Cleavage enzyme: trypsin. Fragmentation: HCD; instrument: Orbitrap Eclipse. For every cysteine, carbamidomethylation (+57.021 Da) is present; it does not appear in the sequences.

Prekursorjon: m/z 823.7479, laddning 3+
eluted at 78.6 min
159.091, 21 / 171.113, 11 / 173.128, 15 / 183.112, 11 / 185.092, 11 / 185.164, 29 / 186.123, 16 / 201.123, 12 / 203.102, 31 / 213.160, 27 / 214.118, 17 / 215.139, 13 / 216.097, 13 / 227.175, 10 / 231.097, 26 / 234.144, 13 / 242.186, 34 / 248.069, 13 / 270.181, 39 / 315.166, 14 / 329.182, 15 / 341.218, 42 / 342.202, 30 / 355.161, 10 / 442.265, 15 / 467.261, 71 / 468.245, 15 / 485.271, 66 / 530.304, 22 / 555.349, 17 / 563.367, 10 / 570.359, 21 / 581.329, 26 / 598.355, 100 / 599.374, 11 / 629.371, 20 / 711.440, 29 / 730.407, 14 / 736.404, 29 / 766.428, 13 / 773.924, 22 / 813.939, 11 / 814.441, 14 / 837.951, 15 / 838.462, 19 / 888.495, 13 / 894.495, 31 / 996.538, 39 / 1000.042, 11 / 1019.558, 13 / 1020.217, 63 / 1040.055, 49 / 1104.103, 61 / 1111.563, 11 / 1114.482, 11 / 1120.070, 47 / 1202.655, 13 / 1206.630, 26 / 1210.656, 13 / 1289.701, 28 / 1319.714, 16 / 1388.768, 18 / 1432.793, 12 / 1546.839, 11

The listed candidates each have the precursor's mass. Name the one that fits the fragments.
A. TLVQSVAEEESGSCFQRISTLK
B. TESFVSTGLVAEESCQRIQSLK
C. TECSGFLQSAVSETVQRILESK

The answer is C. Matched fragment ions of the b and y series: 2 for A, 2 for B and 12 for C.

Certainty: firm
Identified fragments: y19^2+ (1040.055), y20^2+ (1120.070), y18^2+ (996.538), a2 (203.102), y16^2+ (894.495), y11 (1289.701), b2 (231.097), y14^2+ (773.924), y12 (1388.768), int LQS (329.182), y15^2+ (837.951), y13^2+ (730.407), y2 (234.144), y14 (1546.839), y20-17^2+ (1111.563)